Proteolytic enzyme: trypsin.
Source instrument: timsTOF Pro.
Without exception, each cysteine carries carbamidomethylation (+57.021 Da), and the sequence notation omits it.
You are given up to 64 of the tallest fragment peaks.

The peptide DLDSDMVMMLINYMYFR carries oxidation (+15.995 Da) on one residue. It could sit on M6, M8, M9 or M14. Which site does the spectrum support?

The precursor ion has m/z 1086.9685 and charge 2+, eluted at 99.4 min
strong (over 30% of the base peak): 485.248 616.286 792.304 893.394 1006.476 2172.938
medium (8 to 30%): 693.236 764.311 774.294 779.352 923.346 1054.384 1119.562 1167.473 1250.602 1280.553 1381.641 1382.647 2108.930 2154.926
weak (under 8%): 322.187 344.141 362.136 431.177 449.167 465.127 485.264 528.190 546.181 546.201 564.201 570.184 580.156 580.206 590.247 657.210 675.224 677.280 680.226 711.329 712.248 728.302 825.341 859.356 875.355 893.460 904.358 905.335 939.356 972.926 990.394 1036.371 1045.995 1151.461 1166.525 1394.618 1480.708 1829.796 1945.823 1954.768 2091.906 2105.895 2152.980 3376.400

The modified residue is M6: DLDSDM(ox)VMMLINYMYFR. b6 at 693.236, b7 at 792.304 and y10 at 1381.641 can be explained by M6 but not by M8. The modification must be on M6, not on M9, to fit b6 at 693.236, b7 at 792.304 and b8 at 923.346. Modification at M6 explains b7 at 792.304, y6 at 893.394 and y7 at 1006.476; modification at M14 does not.

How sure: high
Fragment assignments:
prec: 2172.938
y6: 893.394
b7: 792.304
y7: 1006.476
y3: 485.248
y4: 616.286
y8: 1119.562
b6: 693.236
b8: 923.346
y9: 1250.602
b11: 1280.553
b9: 1054.384
y5: 779.352
b7-H2O: 774.294
b10: 1167.473
y10 13C: 1382.647
a7: 764.311
y10: 1381.641
b5: 546.201
y11: 1480.708
y14: 1829.796
y2: 322.187
int. SDM(ox)V: 449.167
b7-CH4SO: 728.302
b6-H2O: 675.224
int. DM(ox)V: 362.136
int. DSDM(ox): 465.127
b3: 344.141
b4: 431.177
b8-H2O: 905.335
b9-H2O: 1036.371
b5-H2O: 528.190
y15^2+: 972.926